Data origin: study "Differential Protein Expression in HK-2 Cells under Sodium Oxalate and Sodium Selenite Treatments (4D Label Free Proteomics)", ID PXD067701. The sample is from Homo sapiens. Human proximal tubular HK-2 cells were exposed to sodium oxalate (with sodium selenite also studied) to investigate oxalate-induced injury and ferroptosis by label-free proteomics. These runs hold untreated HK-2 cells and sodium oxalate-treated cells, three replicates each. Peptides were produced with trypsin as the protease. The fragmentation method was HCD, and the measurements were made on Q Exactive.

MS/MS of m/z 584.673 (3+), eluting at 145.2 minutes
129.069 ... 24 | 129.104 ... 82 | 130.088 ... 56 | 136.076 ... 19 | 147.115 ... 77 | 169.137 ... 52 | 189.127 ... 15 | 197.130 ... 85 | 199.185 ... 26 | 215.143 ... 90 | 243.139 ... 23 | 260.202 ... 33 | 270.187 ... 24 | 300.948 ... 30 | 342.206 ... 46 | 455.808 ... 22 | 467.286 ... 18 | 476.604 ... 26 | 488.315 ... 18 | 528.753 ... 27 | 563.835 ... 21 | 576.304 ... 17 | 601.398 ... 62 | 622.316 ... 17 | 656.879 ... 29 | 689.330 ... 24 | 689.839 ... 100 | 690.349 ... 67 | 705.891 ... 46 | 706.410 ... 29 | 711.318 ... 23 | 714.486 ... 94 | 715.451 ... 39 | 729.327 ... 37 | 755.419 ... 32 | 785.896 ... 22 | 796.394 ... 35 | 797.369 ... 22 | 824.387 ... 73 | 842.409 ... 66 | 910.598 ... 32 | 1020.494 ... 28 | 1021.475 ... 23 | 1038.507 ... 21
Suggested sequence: EIVDSYLPVILDIIK and a sodium ion in place of a proton (+21.982 Da), position not fixed by the fragments, probable, 90%
Peak assignments:
714.486,y6
215.143,a2
197.130,internal PV
129.104,y1-18
147.115,y1
824.387,b7-18
842.409,b7
601.398,y5
130.088,y1-17
169.137,internal PV-28
705.891,y12^2+
342.206,b3
729.327,b6
260.202,y2
910.598,y8
1020.494,b9-18
243.139,b2
455.808,y8^2+
1038.507,b9
136.076,immonium Y
488.315,y4